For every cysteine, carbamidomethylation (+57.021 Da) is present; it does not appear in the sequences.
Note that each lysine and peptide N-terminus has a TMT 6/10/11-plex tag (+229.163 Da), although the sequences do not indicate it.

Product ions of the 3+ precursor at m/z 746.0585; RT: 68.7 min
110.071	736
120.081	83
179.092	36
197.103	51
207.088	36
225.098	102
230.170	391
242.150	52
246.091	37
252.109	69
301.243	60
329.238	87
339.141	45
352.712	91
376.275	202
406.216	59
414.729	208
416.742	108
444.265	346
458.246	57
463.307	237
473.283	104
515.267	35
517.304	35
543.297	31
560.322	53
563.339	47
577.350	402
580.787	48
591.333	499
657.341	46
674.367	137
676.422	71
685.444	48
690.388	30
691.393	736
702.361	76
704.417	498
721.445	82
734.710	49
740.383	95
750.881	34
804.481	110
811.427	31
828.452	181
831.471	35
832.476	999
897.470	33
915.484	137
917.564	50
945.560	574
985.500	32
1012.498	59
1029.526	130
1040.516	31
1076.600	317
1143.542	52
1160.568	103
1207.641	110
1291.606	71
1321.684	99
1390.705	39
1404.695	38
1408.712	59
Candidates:
- VDFLQLMMNSHNNSK [0.99]
Elemental formula: C91[13C]8H160N24[15N]2O28S2
Monoisotopic mass: 2235.1546 Da
Intensity explained: 91%
Bonds covered: 14 of 14
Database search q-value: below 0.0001
Order not shown by the fragments: none
Peak annotations:
* 832.48 = b5
* 110.07 = imm(H)
* 691.39 = y4
* 945.56 = b6
* 591.33 = b3
* 704.42 = b4
* 577.35 = y3
* 230.17 = whole tag
* 444.27 = b2
* 1076.60 = b7
* 463.31 = y2
* 414.73 = y5++
* 376.28 = y1
* 828.45 = y5
* 674.37 = y4-NH3
* 915.48 = y6
* 1029.53 = y7
* 804.48 = a5
* 1207.64 = b8
* 1160.57 = y8
* 225.10 = internal SH
* 1321.68 = b9
* 740.38 = prec-NH3+++
* 329.24 = b1
* 120.08 = imm(F)
* 676.42 = a4
* 1291.61 = y9
* 252.11 = internal HN
* 301.24 = a1
* 1408.71 = b10
* 406.22 = y5-NH3++
* 1012.50 = y7-NH3
* 458.25 = y6++
* 560.32 = y3-NH3
* 1143.54 = y8-NH3
* 242.15 = internal LQ
* 197.10 = internal SH-CO
* 917.56 = a6
* 580.79 = y8++
* 563.34 = a3
* 339.14 = internal NSH
* 1390.71 = b10-H2O
* 1404.70 = y10
* 246.09 = internal MN
* 207.09 = internal SH-H2O
* 515.27 = y7++
* 897.47 = y6-H2O
* 811.43 = y5-NH3

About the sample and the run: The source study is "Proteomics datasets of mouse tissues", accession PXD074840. The sample was obtained from Mus musculus. Sample conditions: strain: C57BL/6N; sex: male and female mixed in TMT set. Peptides were generated by digestion with trypsin. The measurements used Orbitrap Exploris 240 as the mass spectrometer and HCD for fragmentation.